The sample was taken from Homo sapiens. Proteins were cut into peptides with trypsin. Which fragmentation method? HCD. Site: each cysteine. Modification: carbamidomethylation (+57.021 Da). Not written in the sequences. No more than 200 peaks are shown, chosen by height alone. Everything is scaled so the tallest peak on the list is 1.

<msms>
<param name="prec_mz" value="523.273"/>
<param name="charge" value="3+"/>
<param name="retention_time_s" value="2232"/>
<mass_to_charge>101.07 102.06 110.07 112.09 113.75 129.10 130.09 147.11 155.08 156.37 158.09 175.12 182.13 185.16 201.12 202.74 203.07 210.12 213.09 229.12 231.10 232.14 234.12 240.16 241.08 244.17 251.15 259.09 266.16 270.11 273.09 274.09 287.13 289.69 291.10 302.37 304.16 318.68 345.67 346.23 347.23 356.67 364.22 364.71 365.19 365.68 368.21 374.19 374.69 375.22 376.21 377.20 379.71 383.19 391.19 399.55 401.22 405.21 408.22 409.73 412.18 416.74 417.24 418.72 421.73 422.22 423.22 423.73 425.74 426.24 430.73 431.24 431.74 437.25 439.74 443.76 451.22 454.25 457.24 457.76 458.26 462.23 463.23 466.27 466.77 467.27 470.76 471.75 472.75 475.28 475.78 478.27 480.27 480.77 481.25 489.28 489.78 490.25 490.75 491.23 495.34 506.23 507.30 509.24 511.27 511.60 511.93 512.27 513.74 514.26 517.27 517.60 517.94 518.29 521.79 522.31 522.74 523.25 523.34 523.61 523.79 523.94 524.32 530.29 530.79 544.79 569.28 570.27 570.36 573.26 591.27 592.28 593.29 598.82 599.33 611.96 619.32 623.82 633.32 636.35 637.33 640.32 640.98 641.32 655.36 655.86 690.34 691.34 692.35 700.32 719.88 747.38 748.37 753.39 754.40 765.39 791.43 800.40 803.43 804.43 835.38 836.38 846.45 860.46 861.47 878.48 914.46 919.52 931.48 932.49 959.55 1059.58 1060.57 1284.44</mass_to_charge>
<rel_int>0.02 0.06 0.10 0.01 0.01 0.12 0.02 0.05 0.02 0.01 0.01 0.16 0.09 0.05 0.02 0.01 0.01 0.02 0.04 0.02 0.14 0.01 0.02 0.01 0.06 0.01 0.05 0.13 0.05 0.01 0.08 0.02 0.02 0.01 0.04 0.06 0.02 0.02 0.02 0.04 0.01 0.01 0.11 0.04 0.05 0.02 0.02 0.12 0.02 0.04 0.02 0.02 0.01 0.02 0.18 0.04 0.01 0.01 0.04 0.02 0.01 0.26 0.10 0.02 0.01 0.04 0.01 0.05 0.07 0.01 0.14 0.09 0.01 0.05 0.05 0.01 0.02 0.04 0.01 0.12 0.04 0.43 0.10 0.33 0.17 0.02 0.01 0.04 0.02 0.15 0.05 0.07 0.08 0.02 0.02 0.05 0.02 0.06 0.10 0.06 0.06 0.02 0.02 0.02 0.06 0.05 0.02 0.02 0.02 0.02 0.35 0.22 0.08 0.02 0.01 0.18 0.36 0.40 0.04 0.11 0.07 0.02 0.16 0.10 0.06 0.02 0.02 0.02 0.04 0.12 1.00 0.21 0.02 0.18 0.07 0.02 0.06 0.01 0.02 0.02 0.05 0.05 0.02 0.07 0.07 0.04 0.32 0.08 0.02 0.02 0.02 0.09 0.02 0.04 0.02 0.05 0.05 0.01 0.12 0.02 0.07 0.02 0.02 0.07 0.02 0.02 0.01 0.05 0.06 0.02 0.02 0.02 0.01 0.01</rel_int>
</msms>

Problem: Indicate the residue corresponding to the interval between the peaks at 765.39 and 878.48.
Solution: The distance between the peaks is 113.09, which fits the residue mass of leucine or isoleucine (L/I), 113.08.

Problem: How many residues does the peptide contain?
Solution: It contains 13 residues.

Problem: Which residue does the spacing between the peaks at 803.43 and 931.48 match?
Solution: The residue matching the gap of 128.05 is glutamine (Q), residue mass 128.06.

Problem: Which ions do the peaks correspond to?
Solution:
y1 +R: 175.12
y2 +E: 304.16
y3 +S: 391.19
y4 +A: 462.23
y5 +E: 591.27
y6 +V: 690.34
y6++: 345.67
y7 +L: 803.43
y8 +Q: 931.48
y9 +K: 1059.58
y9++: 530.29
y10++ +H: 598.82
y10+++: 399.55
y11++ +L: 655.36
y11+++: 437.25
y12++ +E: 719.88
b2 +EE: 259.09
b4 +LH: 509.24
b5 +K: 637.33
b6 +Q: 765.39
b6++: 383.19
b7 +L: 878.48
b7++: 439.74
b8++ +V: 489.28
y1-NH3: 158.09
y2-NH3: 287.13
y5-H2O: 573.26
y8-NH3: 914.46
y8-H2O++: 457.24
b2-H2O: 241.08
b5-H2O: 619.32
b6-H2O: 747.38
b6-NH3: 748.37
b6-H2O++: 374.19
b6-NH3++: 374.69
b7-H2O: 860.46
b7-H2O++: 430.73
b8-H2O++: 480.27
b9-H2O++: 544.79
b11-H2O++: 623.82
a1: 102.06
a2: 231.10
prec-H2O+++: 517.27
int. VE-CO: 201.12
int. VE: 229.12
int. LH: 251.15
int. HK: 266.16
int. LHKQ: 507.30
imm(Q): 101.07
imm(H): 110.07
imm(R-NH3): 112.09
b7-H2O++ iso1: 431.24
b7-H2O++ iso2: 431.74
y4 iso1: 463.23
b8-H2O++ iso1: 480.77
b8++ iso1: 489.78
prec-H2O+++ iso1: 517.60
prec-H2O+++ iso2: 517.94
y9++ iso1: 530.79
y5 iso1: 592.28
y10++ iso1: 599.33
y11++ iso1: 655.86
y6 iso1: 691.34
y6 iso2: 692.35
y7 iso1: 804.43
b7-H2O iso1: 861.47
y8 iso1: 932.49

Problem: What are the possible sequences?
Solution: EELHKQLVEASER 99%